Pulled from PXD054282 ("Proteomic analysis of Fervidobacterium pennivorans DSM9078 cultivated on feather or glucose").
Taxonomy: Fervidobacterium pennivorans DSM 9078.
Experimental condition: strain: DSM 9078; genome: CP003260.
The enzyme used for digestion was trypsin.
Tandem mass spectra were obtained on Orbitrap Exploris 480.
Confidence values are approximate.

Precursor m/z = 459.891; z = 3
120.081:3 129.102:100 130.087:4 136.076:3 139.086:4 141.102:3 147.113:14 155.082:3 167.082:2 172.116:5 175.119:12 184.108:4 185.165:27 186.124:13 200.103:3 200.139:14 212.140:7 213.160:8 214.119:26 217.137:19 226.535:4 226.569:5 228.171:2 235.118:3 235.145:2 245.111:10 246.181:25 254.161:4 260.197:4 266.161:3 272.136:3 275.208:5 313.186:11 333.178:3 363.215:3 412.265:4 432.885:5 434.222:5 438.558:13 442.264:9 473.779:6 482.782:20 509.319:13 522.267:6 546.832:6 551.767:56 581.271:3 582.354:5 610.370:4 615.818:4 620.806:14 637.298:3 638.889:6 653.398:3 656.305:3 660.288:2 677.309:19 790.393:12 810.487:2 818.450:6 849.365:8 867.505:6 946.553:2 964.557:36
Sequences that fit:
- M[Oxidation]KPRPDDFAER [0.90]
Formula: C58H92N18O19S
Explained intensity: 17%
Cleavages seen: 6 of 10
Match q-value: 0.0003
From protein: D-ornithine 4,5-aminomutase S subunit (Ferpe_1993, H9UEU8)
Residues: 1-11
Organism: Fervidobacterium pennivorans
Peak identities: 551.767 [y9^2+] | 438.558 [precursor-CH4SO^3+] | 175.119 [y1] | 849.365 [y7] | 212.140 [b2-CH4SO] | 522.267 [y4] | 615.818 [y10^2+] | 637.298 [y5] | 120.081 [imm. F]